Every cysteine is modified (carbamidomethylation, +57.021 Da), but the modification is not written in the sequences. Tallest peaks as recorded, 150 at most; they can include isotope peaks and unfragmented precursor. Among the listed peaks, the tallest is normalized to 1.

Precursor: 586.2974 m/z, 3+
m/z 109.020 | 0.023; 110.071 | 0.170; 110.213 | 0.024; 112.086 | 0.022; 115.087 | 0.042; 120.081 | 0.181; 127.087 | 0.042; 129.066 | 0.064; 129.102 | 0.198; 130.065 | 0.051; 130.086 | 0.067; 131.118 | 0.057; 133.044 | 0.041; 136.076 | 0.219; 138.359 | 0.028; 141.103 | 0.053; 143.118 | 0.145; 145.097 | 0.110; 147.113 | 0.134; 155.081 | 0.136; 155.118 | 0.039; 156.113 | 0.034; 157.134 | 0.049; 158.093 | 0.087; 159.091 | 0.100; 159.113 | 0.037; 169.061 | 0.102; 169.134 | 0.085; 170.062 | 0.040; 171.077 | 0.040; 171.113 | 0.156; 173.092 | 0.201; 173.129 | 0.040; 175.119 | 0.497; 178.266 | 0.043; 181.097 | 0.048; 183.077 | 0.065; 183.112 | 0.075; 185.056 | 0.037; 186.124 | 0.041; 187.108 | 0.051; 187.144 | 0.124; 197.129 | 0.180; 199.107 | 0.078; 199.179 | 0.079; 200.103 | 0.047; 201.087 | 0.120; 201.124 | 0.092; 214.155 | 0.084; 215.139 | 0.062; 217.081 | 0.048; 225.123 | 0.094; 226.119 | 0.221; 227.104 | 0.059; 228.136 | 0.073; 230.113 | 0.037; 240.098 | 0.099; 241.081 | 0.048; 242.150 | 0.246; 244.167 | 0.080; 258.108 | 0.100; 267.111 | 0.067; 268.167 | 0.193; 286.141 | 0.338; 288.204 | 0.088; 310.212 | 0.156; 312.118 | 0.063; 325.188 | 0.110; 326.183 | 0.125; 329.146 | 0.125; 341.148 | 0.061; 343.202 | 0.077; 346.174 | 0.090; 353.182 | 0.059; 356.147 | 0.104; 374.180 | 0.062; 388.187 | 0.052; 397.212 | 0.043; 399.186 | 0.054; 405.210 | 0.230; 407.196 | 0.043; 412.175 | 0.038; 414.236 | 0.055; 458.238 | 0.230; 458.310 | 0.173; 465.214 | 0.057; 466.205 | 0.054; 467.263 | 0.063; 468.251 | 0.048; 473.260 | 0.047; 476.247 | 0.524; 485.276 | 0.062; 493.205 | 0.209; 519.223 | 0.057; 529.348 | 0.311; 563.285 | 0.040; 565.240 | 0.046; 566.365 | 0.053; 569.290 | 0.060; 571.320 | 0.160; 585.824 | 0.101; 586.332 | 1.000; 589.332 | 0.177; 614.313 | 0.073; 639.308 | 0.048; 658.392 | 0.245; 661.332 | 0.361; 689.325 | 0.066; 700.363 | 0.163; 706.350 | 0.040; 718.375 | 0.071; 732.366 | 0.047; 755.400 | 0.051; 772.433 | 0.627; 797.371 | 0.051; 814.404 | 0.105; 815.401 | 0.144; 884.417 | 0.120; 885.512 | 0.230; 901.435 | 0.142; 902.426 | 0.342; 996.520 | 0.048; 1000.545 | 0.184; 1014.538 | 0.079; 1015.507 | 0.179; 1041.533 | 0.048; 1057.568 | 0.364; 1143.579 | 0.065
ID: ATLQAEQLSN(-nh3)ELATER (confidence 75%)
Neutral mass: 1755.870 Da
Peak assignments:
- immonium R-NH3, 112.086
- a2+, 145.097
- b2-H2O+, 155.081
- y1-NH3+, 158.093
- b2+, 173.092
- y1+, 175.119
- y4-NH3++, 230.113
- b3-H2O+, 268.167
- int QAE, 329.146
- y3-NH3+, 388.187
- b4-NH3+, 397.212
- y3+, 405.210
- b4+, 414.236
- y4-H2O+, 458.238
- b5-H2O+, 467.263
- b5-NH3+, 468.251
- y4+, 476.247
- b5+, 485.276
- y10-H2O++, 563.285
- y5-H2O+, 571.320
- y5+, 589.332
- b6+, 614.313
- y6-H2O+, 700.363
- y6+, 718.375
- y7-H2O+, 797.371
- y7+, 815.401
- y8-H2O+, 884.417
- y8+, 902.426
- y9+, 1015.507
- y10+, 1143.579

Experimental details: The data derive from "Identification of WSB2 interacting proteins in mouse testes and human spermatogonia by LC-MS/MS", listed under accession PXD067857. Species in the dataset: Homo sapiens and Mus musculus. The study identifies proteins interacting with WSB2 in mouse testes and in a human spermatogonia cell line. Lysates were immunoprecipitated with an anti-WSB2 antibody or control IgG and the co-precipitated proteins identified by label-free LC-MS/MS. Recorded for this sample: material: testis lysate; treatment: control IgG pull-down. Protease: trypsin. Instrument for these spectra: Orbitrap Fusion Lumos. Peaks come from MaxQuant's processed lists, in which most multiply charged fragments are given as 1+.